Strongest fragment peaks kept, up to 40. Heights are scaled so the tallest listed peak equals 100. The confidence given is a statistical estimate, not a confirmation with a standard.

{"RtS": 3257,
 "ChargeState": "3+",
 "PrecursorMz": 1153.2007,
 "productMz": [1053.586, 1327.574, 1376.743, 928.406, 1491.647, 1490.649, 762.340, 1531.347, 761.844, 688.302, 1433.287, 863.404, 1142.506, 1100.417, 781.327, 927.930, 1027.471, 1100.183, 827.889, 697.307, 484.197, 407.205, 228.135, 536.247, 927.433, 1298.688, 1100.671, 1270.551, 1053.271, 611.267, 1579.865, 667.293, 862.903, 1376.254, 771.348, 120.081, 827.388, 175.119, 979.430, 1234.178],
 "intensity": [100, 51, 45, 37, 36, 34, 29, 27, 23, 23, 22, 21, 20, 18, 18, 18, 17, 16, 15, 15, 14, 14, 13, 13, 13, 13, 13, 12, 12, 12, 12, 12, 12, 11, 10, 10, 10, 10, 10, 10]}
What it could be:
* MHTNPPSDVGNAATFIAEIYGQDVFNMETMR at M+1 [85%]
Elemental formula: C149H226N40O49S3 | Bonds covered: 18 of 30 | Neutral mass: 3456.580 Da (M+1 peak)
Fragment assignments: [(1327.574, "y11"), (928.406, "y7"), (1491.647, "y12 M+1"), (1490.649, "y12"), (762.340, "b15-NH3(2+)"), (761.844, "b15-H2O(2+)"), (688.302, "b14-H2O(2+)"), (863.404, "b17(2+) M+1"), (1142.506, "y9"), (781.327, "y6"), (927.930, "b18(2+) M+1"), (1027.471, "y8"), (827.889, "b16(2+) M+1"), (697.307, "b14(2+)"), (484.197, "b4"), (407.205, "y3"), (536.247, "y4"), (927.433, "b18(2+)"), (1270.551, "y10"), (611.267, "b12(2+)"), (667.293, "y5"), (862.903, "b17(2+)"), (120.081, "imm F"), (827.388, "b16(2+)"), (175.119, "y1"), (979.430, "b9")]

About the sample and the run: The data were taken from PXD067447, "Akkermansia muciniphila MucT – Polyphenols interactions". The analysed material came from Akkermansia muciniphila ATCC BAA-835. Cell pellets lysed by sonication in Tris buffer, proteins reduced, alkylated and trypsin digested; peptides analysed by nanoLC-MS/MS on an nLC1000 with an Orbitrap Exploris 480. Recorded for this sample: strain: MucT (ATCC BAA-835); material: cells; medium: basal medium; treatment: vehicle control; time: 21 h. The peptides come from proteins digested with trypsin. Spectra from Orbitrap Exploris 480, fragmentation method HCD.